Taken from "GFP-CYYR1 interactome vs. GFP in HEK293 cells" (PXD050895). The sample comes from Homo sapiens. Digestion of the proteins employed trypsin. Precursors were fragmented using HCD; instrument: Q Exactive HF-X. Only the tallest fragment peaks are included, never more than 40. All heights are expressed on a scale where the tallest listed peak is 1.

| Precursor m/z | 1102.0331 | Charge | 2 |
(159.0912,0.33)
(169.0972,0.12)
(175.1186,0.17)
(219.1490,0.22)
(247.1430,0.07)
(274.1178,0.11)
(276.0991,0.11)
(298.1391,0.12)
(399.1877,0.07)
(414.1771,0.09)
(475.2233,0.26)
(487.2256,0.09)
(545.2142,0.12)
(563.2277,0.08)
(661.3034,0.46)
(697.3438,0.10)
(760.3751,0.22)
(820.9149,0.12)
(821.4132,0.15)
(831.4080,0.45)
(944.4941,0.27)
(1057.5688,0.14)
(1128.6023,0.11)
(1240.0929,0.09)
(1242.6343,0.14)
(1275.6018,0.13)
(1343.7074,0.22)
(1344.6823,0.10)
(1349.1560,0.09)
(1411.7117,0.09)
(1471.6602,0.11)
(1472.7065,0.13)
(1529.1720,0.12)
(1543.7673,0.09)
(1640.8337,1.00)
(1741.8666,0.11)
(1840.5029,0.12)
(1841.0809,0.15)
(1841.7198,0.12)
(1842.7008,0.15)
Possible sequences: {"GMSWTPAETNALIAVWGNER": 0.99}
Modified residues: none; Elemental formula: C97H147N27O30S; Precursor error: -0.5 ppm; Explained intensity: 72%; Organism: Homo sapiens; Residues the ladder does not order: G1-S3, A7-E8, G17-E19
What each peak is: 1640.8337 -> y(15), 661.3034 -> y(5), 831.4080 -> y(7), 159.0912 -> Imm-W, 944.4941 -> y(8), 475.2233 -> y(4), 760.3751 -> y(6), 1343.7074 -> y(12), 175.1186 -> y(1), 821.4132 -> y(15)^2+i, 1242.6343 -> y(11), 1057.5688 -> y(9), 545.2142 -> b(5)-H2O, 298.1391 -> internal PAE, 169.0972 -> internal PA, 820.9149 -> y(15)^2, 1128.6023 -> y(10), 1741.8666 -> y(16), 276.0991 -> b(3), 274.1178 -> internal SW, 1543.7673 -> y(14), 563.2277 -> b(5), 399.1877 -> internal TPAE